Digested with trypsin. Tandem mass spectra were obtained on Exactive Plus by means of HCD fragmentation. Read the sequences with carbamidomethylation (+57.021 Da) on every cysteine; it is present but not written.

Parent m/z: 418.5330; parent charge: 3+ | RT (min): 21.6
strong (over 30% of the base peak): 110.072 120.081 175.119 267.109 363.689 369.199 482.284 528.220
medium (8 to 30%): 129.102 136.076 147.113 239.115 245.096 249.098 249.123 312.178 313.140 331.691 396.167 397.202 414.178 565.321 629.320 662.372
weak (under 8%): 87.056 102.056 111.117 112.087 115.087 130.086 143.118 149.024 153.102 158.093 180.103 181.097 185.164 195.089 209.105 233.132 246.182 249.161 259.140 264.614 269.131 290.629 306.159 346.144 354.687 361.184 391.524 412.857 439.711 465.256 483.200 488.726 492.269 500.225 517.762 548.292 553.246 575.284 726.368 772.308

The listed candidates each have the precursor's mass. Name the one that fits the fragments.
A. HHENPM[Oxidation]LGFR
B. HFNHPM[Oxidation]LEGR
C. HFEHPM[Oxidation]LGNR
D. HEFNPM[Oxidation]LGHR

Candidate D, HEFNPM[Oxidation]LGHR. Matched fragment ions of the b and y series: 1 for A, 3 for B, 2 for C and 13 for D.

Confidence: 0.99
Peak assignments: 87.056 = imm. N; 102.056 = imm. E; 110.072 = imm. H; 112.087 = imm. R-17; 120.081 = imm. F; 158.093 = y1-17; 175.119 = y1; 195.089 = internal-GH; 233.132 = y4-17^2+; 239.115 = a2; 245.096 = internal-PM[Oxidation]; 249.098 = b2-18; 264.614 = b4^2+; 267.109 = b2; 312.178 = y2; 313.140 = b5^2+; 331.691 = y6-64^2+; 363.689 = y6^2+; 369.199 = y3; 396.167 = b3-18; 397.202 = prec-64^3+; 412.857 = prec-17^3+; 414.178 = b3; 465.256 = y4-17; 482.284 = y4; 500.225 = a4; 528.220 = b4; 565.321 = y5-64; 629.320 = y5; 662.372 = y6-64; 726.368 = y6; 772.308 = b6